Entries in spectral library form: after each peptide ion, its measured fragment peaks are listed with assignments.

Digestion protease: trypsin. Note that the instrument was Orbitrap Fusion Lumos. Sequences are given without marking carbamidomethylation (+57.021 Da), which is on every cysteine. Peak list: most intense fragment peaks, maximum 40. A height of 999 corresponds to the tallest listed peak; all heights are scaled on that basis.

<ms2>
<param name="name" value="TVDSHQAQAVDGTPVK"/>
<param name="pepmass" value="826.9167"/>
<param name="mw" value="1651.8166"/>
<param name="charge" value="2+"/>
<mass_to_charge>147.1125 169.1334 173.1281 180.1015 197.1278 225.0975 246.1812 266.1241 316.1498 340.1242 343.2336 353.1529 469.7158 483.2903 494.2349 495.2210 501.3023 512.2432 522.2276 540.2388 557.2654 584.2833 616.3254 625.8295 648.2816 668.2979 739.3356 786.4274 808.3875 867.3934 914.4889 921.4146 938.4282 985.5294 1037.4954 1095.5836 1096.5577 1113.5857 1152.5192 1292.5879</mass_to_charge>
<abundance>368 328 364 111 244 140 156 180 117 107 999 120 105 153 107 117 302 432 176 274 217 670 127 119 559 429 244 108 105 331 125 124 351 488 135 107 145 233 125 113</abundance>
<ion>"y1" "int. PV-28" "a2" "" "int. PV" "int. SH" "y2" "int. HQ" "b3" "int. DSH" "y3" "int. SHQ" "b9^2" "y5-18" "" "" "y5" "a5" "b5-18" "b5" "" "" "y6" "y12^2" "" "b6" "b7" "y8" "" "b8" "y9" "" "b9" "y10" "b10" "y11-18" "y11-17" "y11" "b11" "b13-18"</ion>
</ms2>
Match confidence: secure

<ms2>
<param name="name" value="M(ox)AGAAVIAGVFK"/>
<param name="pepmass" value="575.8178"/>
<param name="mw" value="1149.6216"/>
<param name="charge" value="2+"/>
<mass_to_charge>120.0808 127.0865 129.1022 130.0862 136.0757 147.1129 155.0817 175.1192 191.0851 201.1236 212.1035 213.0874 219.0800 229.1186 276.1017 281.1246 294.1819 299.1723 317.1758 347.1391 399.1984 412.1492 412.2570 418.1766 450.2727 512.2120 521.3097 634.3938 694.3785 733.4630 804.4996 845.3737 849.3764 875.5389 932.5586 1003.5945 1013.5786 1023.5760 1036.4866 1086.6333</mass_to_charge>
<abundance>272 198 331 105 272 266 161 170 859 125 154 155 707 170 390 183 543 182 112 137 107 138 142 110 408 110 613 827 115 591 715 104 275 272 999 297 756 110 141 190</abundance>
<ion>"Imm-F" "" "y1-18" "y1-17" "" "y1" "b2-64" "" "a2" "" "b3-64" "" "b2" "" "b3" "" "y2" "int. GAAV" "" "b4" "" "" "" "b5" "y4" "" "y5" "y6" "" "y7" "y8" "" "" "y9" "y10" "y11" "" "" "" ""</ion>
</ms2>
Match confidence: secure

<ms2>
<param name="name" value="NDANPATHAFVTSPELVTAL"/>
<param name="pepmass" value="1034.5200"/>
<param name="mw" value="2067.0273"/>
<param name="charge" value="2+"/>
<mass_to_charge>173.0922 185.0918 199.1077 227.1026 230.0772 301.1149 314.1350 340.1871 415.1616 427.2205 439.2557 478.2413 625.3087 724.3787 793.3629 801.4562 803.3436 807.4161 821.3546 864.3966 892.3909 894.4360 912.4554 1011.4681 1039.4620 1110.5352 1121.5088 1138.5385 1221.5667 1239.5775 1251.6262 1290.6008 1291.5850 1308.6091 1309.5889 1326.6089 1532.8140 1552.7065 2016.9938 2245.0867</mass_to_charge>
<abundance>183 76 145 605 223 217 193 457 153 82 88 94 187 195 77 75 124 120 244 98 504 85 82 199 712 160 75 999 406 210 90 258 152 307 152 349 157 290 126 132</abundance>
<ion>"int. AT" "int. SP" "int. PE-28" "int. PE" "b2" "b3" "int. SPE" "int. PEL" "b4" "int. SPEL" "int. PELV" "int. PATHA" "int. PATHAF" "" "a8" "" "b8-18" "" "b8" "a9" "b9" "" "" "a10" "b10" "a11" "b11-17" "b11" "b12-18" "b12" "" "" "" "b13-18" "b13-17" "b13" "" "b15" "" ""</ion>
</ms2>
Match confidence: secure